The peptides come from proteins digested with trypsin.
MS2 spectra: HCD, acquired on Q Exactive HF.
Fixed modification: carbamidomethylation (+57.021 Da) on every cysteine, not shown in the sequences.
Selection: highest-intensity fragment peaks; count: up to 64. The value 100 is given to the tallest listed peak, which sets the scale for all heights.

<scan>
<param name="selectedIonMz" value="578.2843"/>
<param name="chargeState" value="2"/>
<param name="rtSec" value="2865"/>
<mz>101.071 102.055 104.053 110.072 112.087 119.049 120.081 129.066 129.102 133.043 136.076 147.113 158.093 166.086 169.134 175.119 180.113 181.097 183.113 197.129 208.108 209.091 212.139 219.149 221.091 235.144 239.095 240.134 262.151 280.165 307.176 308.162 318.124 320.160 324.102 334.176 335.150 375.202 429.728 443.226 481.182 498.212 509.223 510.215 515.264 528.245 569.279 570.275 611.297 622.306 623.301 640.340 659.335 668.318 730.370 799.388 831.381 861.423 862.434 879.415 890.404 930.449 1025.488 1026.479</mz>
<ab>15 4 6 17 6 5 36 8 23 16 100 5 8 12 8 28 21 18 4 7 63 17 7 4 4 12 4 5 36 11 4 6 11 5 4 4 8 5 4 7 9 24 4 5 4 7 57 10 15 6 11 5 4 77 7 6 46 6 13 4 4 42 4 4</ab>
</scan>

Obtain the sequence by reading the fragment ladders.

The precursor m/z of 578.2843 at charge 2+ translates to a neutral mass of 1154.554 Da.

y ladder, starting at 19.018 for water plus a proton, read from the C-terminus:
y1 175.119: +156.101 = R
y2 335.150: +160.031 = C(+57.02)
y3 498.212: +163.062 = Y
y4 611.297: +113.085 = L/I
y5 668.318: +57.021 = G
y6 831.381: +163.063 = Y
y7 930.449: +99.068 = V
Subtracting the last y ion from MH+: 225.11 = possibly P + Q

These singly charged ions give only part of the sequence: [225.11]VYGLYCR. I and L are not distinguished.

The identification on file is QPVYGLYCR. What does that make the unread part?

QP accounts for the 225.11 gap (calc. 225.111).
Its calculated mass is 1154.554 Da, and the precursor gives 1154.554.

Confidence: very strong, 99%
Annotated peaks: 175.119 = y1 | 335.150 = y2 | 498.212 = y3 | 611.297 = y4 | 668.318 = y5 | 831.381 = y6 | 930.449 = y7 | 158.093 = y1-NH3 | 318.124 = y2-NH3 | 481.182 = y3-NH3 | 208.108 = b2-H2O | 209.091 = b2-NH3 | 307.176 = b3-H2O | 308.162 = b3-NH3 | 528.245 = b5-NH3 | 640.340 = b6-H2O | 101.071 = a1 | 569.279 = prec-H2O^2 | 169.134 = internal-PV-CO | 197.129 = internal-PV | 221.091 = internal-YG | 320.160 = internal-VYG | 324.102 = internal-YC | 334.176 = internal-YGL | 112.087 = immonium R-NH3 | 133.043 = immonium C(cam) | 136.076 = immonium Y